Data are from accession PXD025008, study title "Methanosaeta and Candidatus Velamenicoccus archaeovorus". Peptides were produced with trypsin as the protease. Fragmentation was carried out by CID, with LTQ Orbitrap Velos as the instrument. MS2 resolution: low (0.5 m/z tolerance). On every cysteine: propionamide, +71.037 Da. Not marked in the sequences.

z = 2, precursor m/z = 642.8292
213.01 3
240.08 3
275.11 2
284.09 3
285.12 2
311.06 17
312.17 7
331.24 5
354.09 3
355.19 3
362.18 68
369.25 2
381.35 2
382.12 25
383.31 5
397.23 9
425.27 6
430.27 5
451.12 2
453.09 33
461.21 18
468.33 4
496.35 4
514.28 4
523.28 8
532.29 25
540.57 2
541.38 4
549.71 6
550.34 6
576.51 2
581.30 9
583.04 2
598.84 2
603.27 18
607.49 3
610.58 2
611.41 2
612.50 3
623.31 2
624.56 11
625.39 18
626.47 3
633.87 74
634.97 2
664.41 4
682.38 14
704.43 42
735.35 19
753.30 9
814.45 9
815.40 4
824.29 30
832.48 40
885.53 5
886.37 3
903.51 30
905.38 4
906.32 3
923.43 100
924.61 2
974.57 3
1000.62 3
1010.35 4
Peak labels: b2+ at 240.08, y2+ at 275.11, b3+ at 311.06, a4+ at 354.09, y3+ at 362.18, b4+ at 382.12, b4+ isotope at 383.31, a5+ at 425.27, b5+ at 453.09, y4+ at 461.21, y11++ at 523.28, y5+ at 532.29, b6+ at 581.30, y6+ at 603.27, precursor-H2O++ at 633.87, b7+ at 682.38, y7+ at 704.43, b8-H2O+ at 735.35, b8+ at 753.30, y8-H2O+ at 814.45, b9+ at 824.29, y8+ at 832.48, y9-H2O+ at 885.53, y9+ at 903.51, b10-H2O+ at 905.38, b10+ at 923.43, b10+ isotope at 924.61, y10+ at 974.57, b11+ at 1010.35
Interpretation: (-17.03)-QQAAAQTAAVSQK
Match probability: 99%
Other candidates: nothing close
Modifications: cyclisation to pyroglutamate on the N-terminus | Formula: C53H89N17O20 | Precursor error: -2.4 ppm | Explained intensity: 81% | Bond coverage: 10 of 12 | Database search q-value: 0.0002 | Order not fixed by the main ion series: Q1-Q2, Q12-K13